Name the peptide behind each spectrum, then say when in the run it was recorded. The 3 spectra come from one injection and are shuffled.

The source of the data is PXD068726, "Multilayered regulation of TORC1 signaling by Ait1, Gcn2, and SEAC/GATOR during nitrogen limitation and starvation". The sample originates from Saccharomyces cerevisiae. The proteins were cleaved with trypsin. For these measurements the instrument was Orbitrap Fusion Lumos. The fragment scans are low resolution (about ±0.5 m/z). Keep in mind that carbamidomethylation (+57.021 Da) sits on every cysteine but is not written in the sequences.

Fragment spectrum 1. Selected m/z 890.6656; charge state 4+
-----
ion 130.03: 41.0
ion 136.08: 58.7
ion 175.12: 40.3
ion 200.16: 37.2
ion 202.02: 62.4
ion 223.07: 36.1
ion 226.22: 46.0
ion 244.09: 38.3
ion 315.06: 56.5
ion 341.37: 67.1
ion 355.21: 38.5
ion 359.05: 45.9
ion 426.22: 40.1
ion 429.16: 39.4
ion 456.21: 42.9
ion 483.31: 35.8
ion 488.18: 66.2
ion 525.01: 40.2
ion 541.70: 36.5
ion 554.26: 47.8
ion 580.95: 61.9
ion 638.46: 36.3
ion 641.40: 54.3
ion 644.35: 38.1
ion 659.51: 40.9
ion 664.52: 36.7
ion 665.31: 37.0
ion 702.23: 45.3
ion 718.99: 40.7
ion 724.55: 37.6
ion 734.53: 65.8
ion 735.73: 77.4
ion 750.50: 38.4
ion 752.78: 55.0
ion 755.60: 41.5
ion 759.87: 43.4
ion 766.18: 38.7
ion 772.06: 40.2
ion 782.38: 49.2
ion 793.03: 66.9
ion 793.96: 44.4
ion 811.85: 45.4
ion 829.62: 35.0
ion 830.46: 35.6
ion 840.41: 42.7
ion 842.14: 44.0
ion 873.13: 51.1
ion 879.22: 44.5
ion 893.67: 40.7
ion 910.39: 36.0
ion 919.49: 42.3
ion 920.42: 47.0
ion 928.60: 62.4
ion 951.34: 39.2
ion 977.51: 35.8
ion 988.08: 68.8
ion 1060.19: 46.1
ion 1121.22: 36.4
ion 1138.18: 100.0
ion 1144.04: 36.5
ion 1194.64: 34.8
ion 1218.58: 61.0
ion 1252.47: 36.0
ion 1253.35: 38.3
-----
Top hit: QDDASNSNLLNIGQDHSLQYQGLEHNDSQYR
Reliability: high
Peak identities: [(136.08, "Y immonium"), (175.12, "y1"), (244.09, "b2"), (359.05, "b3"), (782.38, "y6"), (919.49, "y7 or y15(2+)"), (988.08, "y16(2+)"), (1138.18, "y19(2+)"), (1194.64, "y20(2+)"), (1218.58, "y10")]
Recorded at 101.4 min

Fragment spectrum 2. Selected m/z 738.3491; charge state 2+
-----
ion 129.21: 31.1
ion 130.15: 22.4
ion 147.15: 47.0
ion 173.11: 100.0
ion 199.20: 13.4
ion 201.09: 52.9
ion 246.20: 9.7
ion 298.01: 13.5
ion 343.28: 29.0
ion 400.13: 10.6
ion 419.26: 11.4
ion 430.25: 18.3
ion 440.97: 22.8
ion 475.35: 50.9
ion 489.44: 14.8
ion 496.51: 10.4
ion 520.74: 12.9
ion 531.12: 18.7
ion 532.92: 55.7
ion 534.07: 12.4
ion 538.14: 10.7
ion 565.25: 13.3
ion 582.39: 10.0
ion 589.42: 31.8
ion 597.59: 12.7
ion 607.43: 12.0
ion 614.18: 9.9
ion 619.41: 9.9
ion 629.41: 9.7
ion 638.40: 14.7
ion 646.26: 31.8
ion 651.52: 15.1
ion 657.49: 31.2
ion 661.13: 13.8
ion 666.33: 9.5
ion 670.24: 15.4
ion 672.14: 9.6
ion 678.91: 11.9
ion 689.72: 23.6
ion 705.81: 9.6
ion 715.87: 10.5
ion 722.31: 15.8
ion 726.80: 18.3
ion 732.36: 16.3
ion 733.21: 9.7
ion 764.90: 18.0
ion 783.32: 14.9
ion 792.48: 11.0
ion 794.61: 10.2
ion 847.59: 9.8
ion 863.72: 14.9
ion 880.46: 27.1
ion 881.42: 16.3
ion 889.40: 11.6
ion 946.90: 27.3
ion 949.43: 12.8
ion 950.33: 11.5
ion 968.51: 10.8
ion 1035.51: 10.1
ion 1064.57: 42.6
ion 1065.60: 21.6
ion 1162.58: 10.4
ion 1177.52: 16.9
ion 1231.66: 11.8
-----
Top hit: SLLDS[Phospho]PHDTSPVK
Reliability: high
Peak identities: [(129.21, "y1-H2O"), (147.15, "y1"), (173.11, "a2"), (201.09, "b2"), (246.20, "y2"), (343.28, "y3"), (430.25, "y4"), (440.97, "y8(2+)"), (532.92, "y10-H3PO4(2+)"), (589.42, "y11-H3PO4(2+)"), (638.40, "y11(2+)"), (646.26, "y6"), (732.36, "b7-H3PO4"), (733.21, "b7-H3PO4+i"), (783.32, "y7"), (880.46, "y8"), (881.42, "y8+i"), (949.43, "y9-H3PO4"), (1035.51, "b10-H3PO4"), (1064.57, "y10-H3PO4"), (1065.60, "y10-H3PO4+i"), (1162.58, "y10"), (1177.52, "y11-H3PO4"), (1231.66, "b12-H3PO4")]
Recorded at 81.1 min

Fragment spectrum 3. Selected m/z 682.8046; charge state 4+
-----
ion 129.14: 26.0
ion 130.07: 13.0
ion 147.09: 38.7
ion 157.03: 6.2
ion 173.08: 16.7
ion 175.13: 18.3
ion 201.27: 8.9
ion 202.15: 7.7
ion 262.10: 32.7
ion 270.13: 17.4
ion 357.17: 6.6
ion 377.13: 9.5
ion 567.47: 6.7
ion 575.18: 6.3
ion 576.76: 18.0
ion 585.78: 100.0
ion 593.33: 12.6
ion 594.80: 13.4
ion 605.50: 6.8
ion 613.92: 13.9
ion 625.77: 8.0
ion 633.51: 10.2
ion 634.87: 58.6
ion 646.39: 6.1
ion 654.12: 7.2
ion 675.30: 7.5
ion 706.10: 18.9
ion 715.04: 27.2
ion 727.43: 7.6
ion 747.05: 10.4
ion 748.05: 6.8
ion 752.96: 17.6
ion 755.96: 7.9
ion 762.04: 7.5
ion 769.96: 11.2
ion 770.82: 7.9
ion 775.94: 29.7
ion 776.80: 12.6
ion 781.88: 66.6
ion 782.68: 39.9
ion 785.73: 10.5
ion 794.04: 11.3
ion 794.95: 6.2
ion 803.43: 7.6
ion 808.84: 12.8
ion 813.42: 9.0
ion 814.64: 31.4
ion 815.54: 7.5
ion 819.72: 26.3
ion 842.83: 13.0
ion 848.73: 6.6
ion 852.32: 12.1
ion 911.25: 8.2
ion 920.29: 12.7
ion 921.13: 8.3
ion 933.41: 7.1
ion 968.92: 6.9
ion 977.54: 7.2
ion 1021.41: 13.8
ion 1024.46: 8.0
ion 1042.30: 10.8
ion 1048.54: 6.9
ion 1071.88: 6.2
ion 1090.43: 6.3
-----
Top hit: SSISNTSDHDGANRAS[Phospho]DVKISEDDK
Reliability: high
Peak identities: [(129.14, "y1-H2O"), (147.09, "y1"), (157.03, "b2-H2O"), (175.13, "b2"), (262.10, "y2"), (270.13, "b3-H2O"), (357.17, "b4-H2O"), (377.13, "y3"), (575.18, "y5-H2O"), (593.33, "y5"), (594.80, "y11-H3PO4(2+) or y16-H2O(3+)"), (634.87, "b13-H2O(2+)"), (646.39, "y17(3+)"), (706.10, "y6"), (769.96, "y13-H2O(2+)"), (781.88, "y22-H3PO4(3+)"), (794.04, "y15-H3PO4(2+)"), (814.64, "y14(2+) or y22(3+)"), (842.83, "y15(2+)"), (852.32, "y23(3+)"), (911.25, "b9-H2O"), (933.41, "y8"), (968.92, "y17(2+)"), (977.54, "y18-H3PO4(2+)"), (1048.54, "y9")]
Recorded at 57.9 min